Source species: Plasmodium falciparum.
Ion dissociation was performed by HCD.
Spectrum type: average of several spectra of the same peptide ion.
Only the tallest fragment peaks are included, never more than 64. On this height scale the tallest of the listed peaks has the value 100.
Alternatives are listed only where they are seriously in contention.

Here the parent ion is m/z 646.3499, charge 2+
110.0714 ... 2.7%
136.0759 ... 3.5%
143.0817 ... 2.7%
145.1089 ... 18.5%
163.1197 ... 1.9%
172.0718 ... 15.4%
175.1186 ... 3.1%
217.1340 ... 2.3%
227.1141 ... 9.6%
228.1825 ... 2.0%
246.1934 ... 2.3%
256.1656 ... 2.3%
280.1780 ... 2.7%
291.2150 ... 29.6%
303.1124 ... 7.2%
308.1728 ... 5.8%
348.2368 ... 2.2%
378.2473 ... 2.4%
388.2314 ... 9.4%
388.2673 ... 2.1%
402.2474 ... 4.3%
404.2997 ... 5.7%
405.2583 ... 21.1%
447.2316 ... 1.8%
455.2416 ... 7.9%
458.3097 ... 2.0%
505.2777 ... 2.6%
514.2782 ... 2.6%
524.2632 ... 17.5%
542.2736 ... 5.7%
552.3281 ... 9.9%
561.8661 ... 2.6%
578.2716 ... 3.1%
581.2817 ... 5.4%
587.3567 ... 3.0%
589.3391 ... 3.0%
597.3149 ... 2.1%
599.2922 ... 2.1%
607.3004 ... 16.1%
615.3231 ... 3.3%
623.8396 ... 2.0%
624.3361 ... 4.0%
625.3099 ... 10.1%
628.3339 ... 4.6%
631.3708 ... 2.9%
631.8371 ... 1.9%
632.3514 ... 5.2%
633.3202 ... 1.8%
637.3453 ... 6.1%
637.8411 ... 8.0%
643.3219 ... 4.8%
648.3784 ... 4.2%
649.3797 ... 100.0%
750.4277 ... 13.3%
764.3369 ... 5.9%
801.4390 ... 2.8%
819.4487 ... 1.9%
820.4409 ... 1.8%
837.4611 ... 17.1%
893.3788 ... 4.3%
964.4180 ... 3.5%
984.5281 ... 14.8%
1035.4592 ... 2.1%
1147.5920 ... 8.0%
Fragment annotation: y1 = 291.2150; y2 = 405.2583; y3 = 552.3281; y4 = 649.3797; y5 = 750.4277; y6 = 837.4611; y7 = 984.5281; b1 = 308.1728; b2 = 455.2416; b3 = 542.2736; b4 = 643.3219; y2-NH3 = 388.2314; y4-H2O = 631.3708; y4-NH3 = 632.3514; y6-H2O = 819.4487; y6-NH3 = 820.4409; b3-H2O = 524.2632; b4-H2O = 625.3099; a1 = 280.1780; a3 = 514.2782; a4 = 615.3231; p-H2O++ = 637.3453; p-NH3++ = 637.8411; immonium Y = 136.0759; tag ion = 145.1089
Assignment: [+144.1021]-YFSTPFNK[+144.1021]
P(correct): 99%
Alternatives: n/a
PTMs: an iTRAQ 4-plex tag on the N-terminus and an iTRAQ 4-plex tag on K8 | Molecular formula: C57[13C]6H90N12[15N]2O15 | Explained intensity: 67% | Bonds covered: 7 of 7 | Stretches of unproven order: none